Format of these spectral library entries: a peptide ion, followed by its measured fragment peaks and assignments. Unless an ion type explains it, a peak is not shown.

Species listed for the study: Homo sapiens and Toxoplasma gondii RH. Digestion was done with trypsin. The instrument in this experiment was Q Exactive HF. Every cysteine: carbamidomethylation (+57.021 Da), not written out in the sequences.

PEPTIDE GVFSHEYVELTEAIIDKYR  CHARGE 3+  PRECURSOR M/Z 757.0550
[120.081:8] immonium F
[129.103:3] a2
[136.076:4] immonium Y
[175.120:5] y1
[302.136:2] int. TEA
[373.187:2] b4-18
[466.278:26] y3
[495.272:3] y8-18^2
[581.306:27] y4
[657.297:15] b6
[694.391:67] y5
[807.476:49] y6
[820.363:35] b7
[878.510:67] y7
[919.440:44] b8
[989.550:11] y8-18
[1007.556:55] y8
[1030.469:12] b9-18
[1048.478:100] b9
[1108.601:68] y9
[1161.562:19] b10
[1244.595:20] b11-18
Estimated probability: 0.99